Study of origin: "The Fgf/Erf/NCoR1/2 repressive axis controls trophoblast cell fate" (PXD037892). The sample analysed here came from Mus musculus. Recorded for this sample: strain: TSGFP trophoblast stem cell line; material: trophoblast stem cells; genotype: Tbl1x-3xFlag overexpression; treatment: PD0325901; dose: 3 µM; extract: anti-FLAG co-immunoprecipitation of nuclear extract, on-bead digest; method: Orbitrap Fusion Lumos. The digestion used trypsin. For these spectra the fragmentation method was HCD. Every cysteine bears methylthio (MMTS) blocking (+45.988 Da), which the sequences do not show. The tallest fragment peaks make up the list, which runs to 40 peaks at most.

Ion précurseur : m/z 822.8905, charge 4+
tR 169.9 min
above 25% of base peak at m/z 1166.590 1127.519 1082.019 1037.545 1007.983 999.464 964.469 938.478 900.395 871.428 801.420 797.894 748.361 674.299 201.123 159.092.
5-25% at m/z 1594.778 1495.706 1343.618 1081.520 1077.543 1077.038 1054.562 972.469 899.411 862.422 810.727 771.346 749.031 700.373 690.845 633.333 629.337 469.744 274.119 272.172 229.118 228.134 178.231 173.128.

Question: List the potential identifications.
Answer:
* DISKDDPEVQFSWFVDDVEVHTAQTQPR	99%

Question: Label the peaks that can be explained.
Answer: y2 +PR = 272.172, y5 +QTQ = 629.337, y6 +A = 700.373, y7 +T = 801.420, y8 +H = 938.478, y8++ = 469.744, y9 +V = 1037.545, y10 +E = 1166.590, y11++ +V = 633.333, y12++ +D = 690.845, y13 +D = 1495.706, y13++ = 748.361, y14 +V = 1594.778, y14++ = 797.894, y15++ +F = 871.428, y16++ +W = 964.469, y17++ +S = 1007.983, y18++ +F = 1081.520, b2 +DI = 229.118, b6 = 674.299, b7 +P = 771.346, b8 +E = 900.395, b9 +V = 999.464, b10 +Q = 1127.519, y15-H2O++ = 862.422, b12-H2O = 1343.618, a2 = 201.123, int(VQ) = 228.134, int(SW) = 274.119, Imm-W = 159.092, y18++ 13C = 1082.019

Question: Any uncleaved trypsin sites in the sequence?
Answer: 1 (after K4).

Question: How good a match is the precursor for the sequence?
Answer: By calculation the m/z is 822.8916, which means an error of -1.3 ppm.